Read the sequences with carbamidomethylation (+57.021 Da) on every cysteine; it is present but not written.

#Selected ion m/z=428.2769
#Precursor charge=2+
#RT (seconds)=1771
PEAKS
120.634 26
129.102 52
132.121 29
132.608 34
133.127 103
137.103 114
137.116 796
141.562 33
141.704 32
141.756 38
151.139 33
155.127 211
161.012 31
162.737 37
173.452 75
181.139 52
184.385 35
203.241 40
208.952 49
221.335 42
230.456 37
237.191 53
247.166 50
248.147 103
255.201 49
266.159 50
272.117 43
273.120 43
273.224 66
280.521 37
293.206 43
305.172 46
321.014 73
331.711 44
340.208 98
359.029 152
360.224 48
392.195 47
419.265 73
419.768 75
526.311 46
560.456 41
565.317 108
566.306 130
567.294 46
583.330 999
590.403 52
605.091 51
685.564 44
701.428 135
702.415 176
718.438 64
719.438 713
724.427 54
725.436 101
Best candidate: K[Label:13C(6)15N(2)]K[Label:13C(6)15N(2)]GVSGQK[Label:13C(6)15N(2)]
Confidence: 0.99
Modified residues: a heavy SILAC label on K1, a heavy SILAC label on K2 and a heavy SILAC label on K8
Molecular formula: C17[13C]18H66N6[15N]6O11
Precursor mass error: -0.9 ppm
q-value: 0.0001
Species: Homo sapiens
Residues the ladder does not order: V4-S5, G6-Q7
Peaks accounted for: 583.33 is y6; 137.12 is y1-H2O; 719.44 is y7; 155.13 is y1; 702.42 is y7-NH3; 701.43 is b7; 566.31 is y6-NH3; 565.32 is y6-H2O; 340.21 is y3; 419.77 is precursor-NH3 2+; 419.27 is precursor-H2O 2+; 273.22 is b2; 266.16 is y2-NH3; 360.22 is y7 2+; 526.31 is y5; 273.12 is internal-SGQ; 293.21 is internal-K[Label:13C(6)15N(2)]GV

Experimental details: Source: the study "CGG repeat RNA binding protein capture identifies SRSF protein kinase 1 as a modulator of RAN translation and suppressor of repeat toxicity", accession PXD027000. The biological source of the sample is Homo sapiens. Recorded for this sample: strain: HEK293T; material: cells; extract: FLAG pull-down of PP7-tagged RNA. The protease here was trypsin. How were the spectra acquired? On Orbitrap Fusion, using HCD.